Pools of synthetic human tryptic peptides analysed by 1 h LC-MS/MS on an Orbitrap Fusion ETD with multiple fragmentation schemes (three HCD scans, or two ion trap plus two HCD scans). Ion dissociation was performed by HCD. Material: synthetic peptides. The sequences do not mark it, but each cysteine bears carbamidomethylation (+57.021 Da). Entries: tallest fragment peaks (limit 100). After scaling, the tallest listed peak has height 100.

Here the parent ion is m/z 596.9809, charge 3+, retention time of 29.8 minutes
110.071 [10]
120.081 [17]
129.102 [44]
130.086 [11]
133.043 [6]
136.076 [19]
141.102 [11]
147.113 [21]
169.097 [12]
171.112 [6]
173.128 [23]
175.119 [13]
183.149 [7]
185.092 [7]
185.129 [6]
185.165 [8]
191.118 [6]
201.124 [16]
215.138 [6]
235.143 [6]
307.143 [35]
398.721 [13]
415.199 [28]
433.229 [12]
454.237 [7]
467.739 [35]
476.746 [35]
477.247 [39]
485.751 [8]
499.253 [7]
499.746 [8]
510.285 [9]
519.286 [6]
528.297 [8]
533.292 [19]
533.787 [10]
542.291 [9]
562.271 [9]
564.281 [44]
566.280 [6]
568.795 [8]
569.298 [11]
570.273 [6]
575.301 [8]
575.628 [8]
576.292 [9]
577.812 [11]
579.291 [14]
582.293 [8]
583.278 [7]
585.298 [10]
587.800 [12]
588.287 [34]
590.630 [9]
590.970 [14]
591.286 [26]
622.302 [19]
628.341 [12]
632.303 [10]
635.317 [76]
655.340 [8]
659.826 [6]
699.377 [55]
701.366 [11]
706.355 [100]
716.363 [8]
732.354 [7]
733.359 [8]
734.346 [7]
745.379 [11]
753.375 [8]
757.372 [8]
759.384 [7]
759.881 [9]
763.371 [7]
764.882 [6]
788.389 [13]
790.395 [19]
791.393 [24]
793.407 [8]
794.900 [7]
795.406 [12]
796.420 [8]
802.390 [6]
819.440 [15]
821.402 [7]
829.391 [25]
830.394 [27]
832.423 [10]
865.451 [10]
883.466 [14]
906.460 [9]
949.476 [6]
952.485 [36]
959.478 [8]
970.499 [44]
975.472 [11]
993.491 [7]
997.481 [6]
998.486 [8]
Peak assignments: {"y1-H2O": 129.102, "y1-NH3": 130.086, "imm(C(cam))": 133.043, "internal AP-CO": 141.102, "y1": 147.113, "internal AP": 169.097, "internal GI": 171.112, "a2": 173.128, "internal PS": 185.092, "internal LA": 185.129, "b2": 201.124, "y2": 307.143, "b8²⁺": 398.721, "b9-H2O²⁺": 433.229, "b10-H2O²⁺": 476.746, "y4": 477.247, "b10²⁺": 485.751, "b11-H2O²⁺": 533.292, "b11-NH3²⁺": 533.787, "b11²⁺": 542.291, "y5": 564.281, "b12-NH3²⁺": 569.298, "b12²⁺": 577.812, "precursor-H2O³⁺": 590.970, "b6": 628.341, "y6": 635.317, "b7": 699.377, "y7": 706.355, "y15²⁺": 745.379, "y16²⁺": 794.900, "y16²⁺ iso1": 795.406, "b8": 796.420, "y8": 819.440, "b9-H2O": 865.451, "b9": 883.466, "y9": 906.460, "b10-H2O": 952.485, "b10": 970.499, "y10": 993.491}
Peptide matches:
  SIVRGDAPSSLAASGICK - near certain
Modifications: only the fixed ones
Molecular formula: C74H129N23O26S
Error: +0.5 ppm
Share of listed intensity explained: 55%
Bonds covered: 13 of 17
Observed mass: 1787.921 Da
Order not fixed by the main ion series: S1-I2, R4-D6, G15-I16